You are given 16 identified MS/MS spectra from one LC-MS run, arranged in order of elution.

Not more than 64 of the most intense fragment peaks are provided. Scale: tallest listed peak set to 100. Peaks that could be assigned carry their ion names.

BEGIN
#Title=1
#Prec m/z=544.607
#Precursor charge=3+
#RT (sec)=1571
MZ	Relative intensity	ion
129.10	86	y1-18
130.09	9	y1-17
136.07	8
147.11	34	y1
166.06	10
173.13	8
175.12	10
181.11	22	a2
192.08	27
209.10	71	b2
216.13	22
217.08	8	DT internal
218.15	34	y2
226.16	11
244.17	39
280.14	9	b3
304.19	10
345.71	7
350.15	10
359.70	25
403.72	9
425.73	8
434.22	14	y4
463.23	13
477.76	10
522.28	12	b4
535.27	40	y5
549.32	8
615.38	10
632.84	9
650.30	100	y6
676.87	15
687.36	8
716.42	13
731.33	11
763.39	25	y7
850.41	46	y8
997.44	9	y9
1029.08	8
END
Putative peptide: AHAK(+114.04)IM(+15.99)SIDTSEAK, confident
Modified residues: a diglycine remnant of ubiquitin on K4 and oxidation on M6
Chemical formula: C67H114N20O25S
Explained intensity: 63%
Order not fixed by the main ion series: A1-H2, S11-E12

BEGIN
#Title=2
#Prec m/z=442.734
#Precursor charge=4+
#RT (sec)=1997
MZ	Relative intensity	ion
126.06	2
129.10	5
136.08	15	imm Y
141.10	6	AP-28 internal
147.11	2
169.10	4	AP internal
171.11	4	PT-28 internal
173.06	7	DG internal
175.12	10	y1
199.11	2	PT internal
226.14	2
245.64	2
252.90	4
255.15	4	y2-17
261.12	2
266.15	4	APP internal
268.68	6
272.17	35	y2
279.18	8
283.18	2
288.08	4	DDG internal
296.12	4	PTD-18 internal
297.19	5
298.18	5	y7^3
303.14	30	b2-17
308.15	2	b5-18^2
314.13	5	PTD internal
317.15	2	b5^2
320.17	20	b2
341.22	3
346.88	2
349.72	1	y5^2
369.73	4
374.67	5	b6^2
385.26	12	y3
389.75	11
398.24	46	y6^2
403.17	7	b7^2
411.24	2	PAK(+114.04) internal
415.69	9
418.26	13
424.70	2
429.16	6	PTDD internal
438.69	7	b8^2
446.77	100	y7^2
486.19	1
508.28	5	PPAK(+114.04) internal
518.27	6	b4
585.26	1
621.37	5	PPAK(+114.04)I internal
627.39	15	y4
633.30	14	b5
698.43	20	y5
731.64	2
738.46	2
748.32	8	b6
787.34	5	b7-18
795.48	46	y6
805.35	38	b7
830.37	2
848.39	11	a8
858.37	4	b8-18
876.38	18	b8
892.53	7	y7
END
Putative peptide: YRPTDDGAPPAK(+114.04)IPR, confident
Modified residues: a diglycine remnant of ubiquitin on K12
Chemical formula: C77H122N24O24
Explained intensity: 86%
Order not fixed by the main ion series: Y1-R2, P3-T4

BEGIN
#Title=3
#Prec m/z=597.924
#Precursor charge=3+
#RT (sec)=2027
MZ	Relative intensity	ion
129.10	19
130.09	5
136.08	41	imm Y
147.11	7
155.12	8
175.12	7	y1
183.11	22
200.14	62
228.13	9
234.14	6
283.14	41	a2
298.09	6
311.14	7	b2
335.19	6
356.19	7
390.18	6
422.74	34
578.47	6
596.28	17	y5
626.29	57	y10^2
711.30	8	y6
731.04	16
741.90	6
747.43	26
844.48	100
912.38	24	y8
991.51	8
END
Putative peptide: FYDDPK(+114.04)SNDGNSYR, probable
Modified residues: a diglycine remnant of ubiquitin on K6
Chemical formula: C76H106N22O29
Explained intensity: 36%
Order not fixed by the main ion series: F1-Y2, P5-K6, S7-N8, G10-Y13

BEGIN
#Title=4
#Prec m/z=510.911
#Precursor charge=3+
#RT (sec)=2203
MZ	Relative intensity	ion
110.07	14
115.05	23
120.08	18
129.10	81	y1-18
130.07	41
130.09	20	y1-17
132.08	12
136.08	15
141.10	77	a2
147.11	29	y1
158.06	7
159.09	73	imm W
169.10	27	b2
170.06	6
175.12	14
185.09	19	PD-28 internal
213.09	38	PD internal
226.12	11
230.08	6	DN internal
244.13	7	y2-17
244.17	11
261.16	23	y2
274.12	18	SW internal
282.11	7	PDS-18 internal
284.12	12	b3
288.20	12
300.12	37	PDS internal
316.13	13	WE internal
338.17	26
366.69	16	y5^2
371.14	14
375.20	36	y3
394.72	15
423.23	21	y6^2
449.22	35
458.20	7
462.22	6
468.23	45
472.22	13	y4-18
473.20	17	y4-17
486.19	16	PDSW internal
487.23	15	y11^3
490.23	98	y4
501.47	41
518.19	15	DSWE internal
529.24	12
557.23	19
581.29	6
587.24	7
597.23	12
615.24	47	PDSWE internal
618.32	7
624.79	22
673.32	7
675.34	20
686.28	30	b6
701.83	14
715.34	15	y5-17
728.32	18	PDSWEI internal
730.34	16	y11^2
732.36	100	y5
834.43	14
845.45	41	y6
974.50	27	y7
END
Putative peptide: APDSWEIK(+114.04)DNNK, confident
Modified residues: a diglycine remnant of ubiquitin on K8
Chemical formula: C65H99N19O24
Explained intensity: 67%
Order not fixed by the main ion series: S4-W5

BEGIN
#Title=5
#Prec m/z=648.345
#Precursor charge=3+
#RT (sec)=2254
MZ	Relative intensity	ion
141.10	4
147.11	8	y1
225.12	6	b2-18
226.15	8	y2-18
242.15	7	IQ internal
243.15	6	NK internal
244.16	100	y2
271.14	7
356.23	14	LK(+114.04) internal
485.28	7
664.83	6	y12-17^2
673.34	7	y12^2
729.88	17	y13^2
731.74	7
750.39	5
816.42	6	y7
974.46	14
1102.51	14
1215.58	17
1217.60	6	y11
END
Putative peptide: (+42.01)-SLK(+114.04)IQTSNVTNKNDPK, probable
Modified residues: acetylation on the N-terminus and a diglycine remnant of ubiquitin on K3
Chemical formula: C81H139N25O30
Explained intensity: 72%
Order not fixed by the main ion series: S1-K3, T6-V9, T10-D14

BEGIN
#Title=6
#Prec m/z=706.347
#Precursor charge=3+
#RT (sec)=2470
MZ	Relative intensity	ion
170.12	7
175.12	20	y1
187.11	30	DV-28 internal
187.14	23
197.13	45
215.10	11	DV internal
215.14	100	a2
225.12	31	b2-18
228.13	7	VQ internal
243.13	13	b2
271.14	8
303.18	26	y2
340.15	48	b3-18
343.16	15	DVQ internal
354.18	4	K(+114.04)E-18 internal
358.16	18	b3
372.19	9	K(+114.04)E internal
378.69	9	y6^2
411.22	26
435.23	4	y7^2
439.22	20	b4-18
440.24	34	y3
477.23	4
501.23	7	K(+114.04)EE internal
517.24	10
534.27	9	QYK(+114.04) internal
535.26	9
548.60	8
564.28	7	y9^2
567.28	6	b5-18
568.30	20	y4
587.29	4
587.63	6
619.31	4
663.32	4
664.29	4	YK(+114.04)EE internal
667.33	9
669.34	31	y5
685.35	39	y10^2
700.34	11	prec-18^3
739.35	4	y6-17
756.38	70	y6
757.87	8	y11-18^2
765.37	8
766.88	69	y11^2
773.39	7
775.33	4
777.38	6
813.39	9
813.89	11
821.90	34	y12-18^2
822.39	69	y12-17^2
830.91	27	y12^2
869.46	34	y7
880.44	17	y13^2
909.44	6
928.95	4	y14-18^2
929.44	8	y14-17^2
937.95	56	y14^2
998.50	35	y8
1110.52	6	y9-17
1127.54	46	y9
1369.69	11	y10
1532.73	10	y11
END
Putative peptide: EIDVQYK(+114.04)EELSTQHQR, confident
Modified residues: a diglycine remnant of ubiquitin on K7
Chemical formula: C89H141N27O33
Explained intensity: 83%
Order not fixed by the main ion series: E1-I2

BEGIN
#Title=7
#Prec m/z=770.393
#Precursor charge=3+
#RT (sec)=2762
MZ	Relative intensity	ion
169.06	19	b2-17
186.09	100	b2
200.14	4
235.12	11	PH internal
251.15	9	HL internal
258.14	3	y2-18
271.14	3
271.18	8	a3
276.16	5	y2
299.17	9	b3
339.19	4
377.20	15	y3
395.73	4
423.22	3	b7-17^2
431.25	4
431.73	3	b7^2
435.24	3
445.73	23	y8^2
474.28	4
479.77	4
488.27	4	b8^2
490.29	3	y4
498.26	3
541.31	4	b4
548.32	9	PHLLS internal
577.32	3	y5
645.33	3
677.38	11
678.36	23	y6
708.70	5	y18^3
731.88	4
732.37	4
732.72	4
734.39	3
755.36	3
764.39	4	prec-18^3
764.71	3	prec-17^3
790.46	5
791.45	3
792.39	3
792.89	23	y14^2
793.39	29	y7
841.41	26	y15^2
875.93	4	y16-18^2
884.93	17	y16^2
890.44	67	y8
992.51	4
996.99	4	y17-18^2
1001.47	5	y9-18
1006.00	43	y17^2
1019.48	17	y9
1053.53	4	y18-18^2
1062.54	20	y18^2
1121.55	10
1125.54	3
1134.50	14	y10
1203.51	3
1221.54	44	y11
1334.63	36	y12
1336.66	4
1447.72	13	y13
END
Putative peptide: ANIK(+114.04)SPHLLSDEPDTSLTEK, confident
Modified residues: a diglycine remnant of ubiquitin on K4
Chemical formula: C98H161N27O37
Explained intensity: 86%
Order not fixed by the main ion series: A1-N2, E19-K20

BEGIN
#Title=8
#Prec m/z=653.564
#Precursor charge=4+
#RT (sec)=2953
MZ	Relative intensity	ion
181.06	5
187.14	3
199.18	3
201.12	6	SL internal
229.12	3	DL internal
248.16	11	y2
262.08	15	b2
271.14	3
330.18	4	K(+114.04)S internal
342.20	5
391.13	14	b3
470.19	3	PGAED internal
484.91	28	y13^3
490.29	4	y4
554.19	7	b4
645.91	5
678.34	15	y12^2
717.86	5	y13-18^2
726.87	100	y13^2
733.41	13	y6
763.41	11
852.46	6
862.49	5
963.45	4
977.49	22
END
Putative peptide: NM(+15.99)EYYK(+114.04)SLPGAEDHIKDLETK, probable
Modified residues: oxidation on M2 and a diglycine remnant of ubiquitin on K6
Chemical formula: C113H175N29O40S
Explained intensity: 76%
Order not fixed by the main ion series: N1-M2, Y5-L8, G10-I15, K16-D17, L18-E19, T20-K21

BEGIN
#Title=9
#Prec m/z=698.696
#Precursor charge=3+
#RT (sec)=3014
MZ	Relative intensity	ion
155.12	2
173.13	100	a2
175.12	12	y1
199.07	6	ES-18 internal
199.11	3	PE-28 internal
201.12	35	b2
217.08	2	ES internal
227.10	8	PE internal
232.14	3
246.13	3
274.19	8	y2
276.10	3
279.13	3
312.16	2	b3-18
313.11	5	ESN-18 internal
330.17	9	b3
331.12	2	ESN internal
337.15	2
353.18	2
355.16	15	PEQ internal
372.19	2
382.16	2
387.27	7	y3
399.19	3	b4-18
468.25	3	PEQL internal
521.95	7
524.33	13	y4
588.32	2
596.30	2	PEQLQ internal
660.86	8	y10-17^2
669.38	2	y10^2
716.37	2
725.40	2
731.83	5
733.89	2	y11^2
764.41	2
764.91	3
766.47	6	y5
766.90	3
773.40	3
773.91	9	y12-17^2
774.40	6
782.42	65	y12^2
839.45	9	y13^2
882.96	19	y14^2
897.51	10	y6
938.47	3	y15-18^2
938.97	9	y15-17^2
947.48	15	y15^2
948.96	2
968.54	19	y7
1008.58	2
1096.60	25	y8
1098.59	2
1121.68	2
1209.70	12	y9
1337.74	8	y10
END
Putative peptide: SLESNPEQLQAMK(+114.04)HIVR, confident
Modified residues: a diglycine remnant of ubiquitin on K13
Chemical formula: C88H148N28O29S
Explained intensity: 88%
Order not fixed by the main ion series: S1-L2

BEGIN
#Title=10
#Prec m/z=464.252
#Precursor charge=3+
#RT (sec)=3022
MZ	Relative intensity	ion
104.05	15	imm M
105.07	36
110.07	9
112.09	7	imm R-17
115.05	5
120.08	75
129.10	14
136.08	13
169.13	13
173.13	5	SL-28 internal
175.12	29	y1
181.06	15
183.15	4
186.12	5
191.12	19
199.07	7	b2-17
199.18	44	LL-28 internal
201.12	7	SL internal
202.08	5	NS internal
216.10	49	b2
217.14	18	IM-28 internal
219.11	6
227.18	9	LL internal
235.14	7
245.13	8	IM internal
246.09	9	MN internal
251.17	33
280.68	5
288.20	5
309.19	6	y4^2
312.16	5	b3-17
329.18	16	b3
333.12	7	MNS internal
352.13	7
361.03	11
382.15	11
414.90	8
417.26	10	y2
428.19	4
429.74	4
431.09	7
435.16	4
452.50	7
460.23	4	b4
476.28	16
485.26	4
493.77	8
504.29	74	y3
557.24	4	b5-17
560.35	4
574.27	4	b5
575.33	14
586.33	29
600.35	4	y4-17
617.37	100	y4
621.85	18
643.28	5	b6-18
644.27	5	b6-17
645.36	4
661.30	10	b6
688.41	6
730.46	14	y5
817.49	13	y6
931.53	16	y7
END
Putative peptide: SQIMNSLLSK(+114.04)R, confident
Modified residues: a diglycine remnant of ubiquitin on K10
Chemical formula: C57H103N19O19S
Explained intensity: 54%
Order not fixed by the main ion series: S1-Q2

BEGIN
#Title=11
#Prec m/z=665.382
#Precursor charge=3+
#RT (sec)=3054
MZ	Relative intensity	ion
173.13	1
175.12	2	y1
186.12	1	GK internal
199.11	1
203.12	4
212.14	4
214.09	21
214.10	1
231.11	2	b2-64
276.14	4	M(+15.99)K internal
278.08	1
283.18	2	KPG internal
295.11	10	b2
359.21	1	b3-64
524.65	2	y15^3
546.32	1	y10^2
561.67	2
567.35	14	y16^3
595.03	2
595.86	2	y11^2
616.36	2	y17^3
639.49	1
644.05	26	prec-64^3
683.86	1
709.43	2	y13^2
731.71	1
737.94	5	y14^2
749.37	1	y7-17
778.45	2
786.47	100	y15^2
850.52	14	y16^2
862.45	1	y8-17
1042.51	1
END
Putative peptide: FM(+15.99)KPGKVVLVLAGRYSGR, probable
Modified residues: oxidation on M2
Chemical formula: C91H152N26O22S
Explained intensity: 81%
Order not fixed by the main ion series: K6-V7, L9-G17

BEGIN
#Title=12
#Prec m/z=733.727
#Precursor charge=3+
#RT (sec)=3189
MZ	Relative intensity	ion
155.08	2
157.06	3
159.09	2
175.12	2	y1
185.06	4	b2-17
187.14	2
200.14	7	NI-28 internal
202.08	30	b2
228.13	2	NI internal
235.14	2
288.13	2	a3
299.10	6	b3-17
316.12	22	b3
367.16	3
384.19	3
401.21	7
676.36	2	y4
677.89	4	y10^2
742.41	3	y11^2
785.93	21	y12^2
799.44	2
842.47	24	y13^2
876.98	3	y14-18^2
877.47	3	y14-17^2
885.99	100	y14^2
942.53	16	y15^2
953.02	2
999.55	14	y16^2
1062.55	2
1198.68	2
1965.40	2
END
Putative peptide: SNNISISERPVNVLQK(+114.04)MR, confident
Modified residues: a diglycine remnant of ubiquitin on K16
Chemical formula: C91H159N31O30S
Explained intensity: 88%
Order not fixed by the main ion series: S1-N2, R9-L14, Q15-M17

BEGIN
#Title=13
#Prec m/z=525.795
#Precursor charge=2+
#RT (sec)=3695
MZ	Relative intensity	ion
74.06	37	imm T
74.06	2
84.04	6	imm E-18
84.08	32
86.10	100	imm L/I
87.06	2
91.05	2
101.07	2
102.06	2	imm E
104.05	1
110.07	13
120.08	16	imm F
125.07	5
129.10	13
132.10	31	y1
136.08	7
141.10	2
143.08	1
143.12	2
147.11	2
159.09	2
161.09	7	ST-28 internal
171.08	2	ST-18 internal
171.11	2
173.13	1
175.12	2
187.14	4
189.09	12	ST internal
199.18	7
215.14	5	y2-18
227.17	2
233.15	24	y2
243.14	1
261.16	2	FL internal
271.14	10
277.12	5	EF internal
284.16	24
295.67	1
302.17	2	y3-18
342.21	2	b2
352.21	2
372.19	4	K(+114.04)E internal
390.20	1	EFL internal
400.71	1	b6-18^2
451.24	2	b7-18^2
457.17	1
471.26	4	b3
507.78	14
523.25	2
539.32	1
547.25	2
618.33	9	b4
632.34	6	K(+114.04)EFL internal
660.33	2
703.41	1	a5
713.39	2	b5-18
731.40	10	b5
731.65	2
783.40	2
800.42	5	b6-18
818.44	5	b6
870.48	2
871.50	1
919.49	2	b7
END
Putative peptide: VK(+114.04)EFLSTL, confident
Modified residues: a diglycine remnant of ubiquitin on K2
Chemical formula: C48H79N11O15
Explained intensity: 64%
Order not fixed by the main ion series: V1-K2

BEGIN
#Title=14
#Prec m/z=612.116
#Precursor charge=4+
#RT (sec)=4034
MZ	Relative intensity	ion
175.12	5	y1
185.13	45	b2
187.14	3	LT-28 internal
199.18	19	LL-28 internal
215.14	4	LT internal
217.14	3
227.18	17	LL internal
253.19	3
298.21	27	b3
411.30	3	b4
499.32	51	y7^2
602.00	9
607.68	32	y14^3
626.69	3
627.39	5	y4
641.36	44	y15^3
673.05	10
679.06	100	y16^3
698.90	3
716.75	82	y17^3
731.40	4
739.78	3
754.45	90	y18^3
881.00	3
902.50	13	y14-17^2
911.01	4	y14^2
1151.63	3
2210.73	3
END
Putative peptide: ALLLLTPTARPWDITRPLK(+114.04)R, probable
Modified residues: a diglycine remnant of ubiquitin on K19
Chemical formula: C112H189N33O28
Explained intensity: 92%
Order not fixed by the main ion series: A1-L2, P7-D13, I14-R16, P17-K19

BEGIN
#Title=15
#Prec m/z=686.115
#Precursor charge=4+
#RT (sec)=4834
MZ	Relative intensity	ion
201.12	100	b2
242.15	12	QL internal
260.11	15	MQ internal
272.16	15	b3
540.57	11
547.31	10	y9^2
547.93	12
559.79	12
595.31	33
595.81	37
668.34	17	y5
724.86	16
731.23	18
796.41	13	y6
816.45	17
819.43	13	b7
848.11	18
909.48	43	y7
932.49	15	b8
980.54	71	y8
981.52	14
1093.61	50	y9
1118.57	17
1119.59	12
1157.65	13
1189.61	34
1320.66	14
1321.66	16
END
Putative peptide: SLAYMRPLSIWAMQLALQQQQHK, probable
Modified residues: none
Chemical formula: C123H197N35O32S2
Explained intensity: 56%
Order not fixed by the main ion series: S1-L2, Y4-P7, S9-Q14, Q19-K23

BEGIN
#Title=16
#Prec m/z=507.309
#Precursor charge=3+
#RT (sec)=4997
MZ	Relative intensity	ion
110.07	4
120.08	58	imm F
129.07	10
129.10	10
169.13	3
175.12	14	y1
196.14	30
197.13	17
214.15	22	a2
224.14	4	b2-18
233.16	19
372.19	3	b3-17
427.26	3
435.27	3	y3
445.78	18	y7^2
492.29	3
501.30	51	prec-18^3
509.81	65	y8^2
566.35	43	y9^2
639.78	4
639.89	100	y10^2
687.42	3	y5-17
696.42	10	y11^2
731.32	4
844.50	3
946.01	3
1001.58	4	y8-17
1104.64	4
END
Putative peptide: QIFIQSVIRFLR, confident
Modified residues: none
Chemical formula: C72H118N20O16
Explained intensity: 78%
Order not fixed by the main ion series: S6-R9, F10-L11

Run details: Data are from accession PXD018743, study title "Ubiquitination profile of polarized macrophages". Sampled organism(s): Mus musculus. Recorded for this sample: material: macrophages; treatment: lipopolysaccharide; extract: K-ε-GG ubiquitin remnant peptide enrichment. Protein digestion was performed with trypsin. These are HCD spectra acquired on Q Exactive.